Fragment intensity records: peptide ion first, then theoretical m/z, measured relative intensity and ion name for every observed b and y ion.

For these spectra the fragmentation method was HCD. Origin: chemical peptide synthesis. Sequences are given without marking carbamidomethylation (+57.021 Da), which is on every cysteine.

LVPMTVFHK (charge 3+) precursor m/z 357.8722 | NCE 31
    147.113 100 y1
    213.160 15 b2
    284.172 36 y2
    430.228 61 y7²⁺
    431.240 31 y3
    441.253 1 b4
    479.763 3 y8²⁺
    530.309 12 y4
    542.301 4 b5
    631.356 45 y5
    762.397 26 y6

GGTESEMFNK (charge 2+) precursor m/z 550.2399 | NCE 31
    115.050 14 b2
    147.113 65 y1
    216.098 31 b3
    261.156 47 y2
    345.140 7 b4
    408.224 38 y3
    539.265 45 y4
    668.307 24 y5
    692.256 2 b7
    755.339 100 y6
    839.324 1 b8
    884.382 35 y7
    985.430 1 y8
    1042.451 1 y9

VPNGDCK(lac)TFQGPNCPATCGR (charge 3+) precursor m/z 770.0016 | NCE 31
    175.119 60 y1
    196.589 15 y3²⁺
    197.128 16 b2
    232.140 15 y2
    311.171 10 b3
    368.193 15 b4
    468.195 66 y8²⁺
    483.220 35 b5
    564.256 21 y5
    609.261 27 y11²⁺
    744.333 6 b13²⁺
    833.377 1 y14²⁺
    908.393 18 b16²⁺
    935.382 100 y8
    1032.435 4 y9
    1067.443 4 b19²⁺
    1089.456 2 y10
    1091.483 11 b9
    1276.563 20 b11

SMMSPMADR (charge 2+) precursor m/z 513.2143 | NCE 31
    175.119 42 y1
    219.080 92 b2
    246.615 1 y4²⁺
    290.146 2 y2
    295.142 34 y5²⁺
    338.658 5 y6²⁺
    350.120 10 b3
    361.183 4 y3
    437.152 3 b4
    469.698 1 y8²⁺
    492.223 10 y4
    534.205 1 b5
    589.276 100 y5
    676.308 82 y6
    807.349 99 y7
    938.389 1 y8

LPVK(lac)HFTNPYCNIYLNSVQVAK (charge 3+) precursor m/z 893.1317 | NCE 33
    147.113 53 y1
    211.144 21 b2
    218.150 23 y2
    445.277 21 y4
    505.277 56 b8²⁺
    553.803 47 b9²⁺
    745.420 42 y7
    794.456 24 b6
    858.504 70 y8
    1009.547 84 b8
    1021.568 100 y9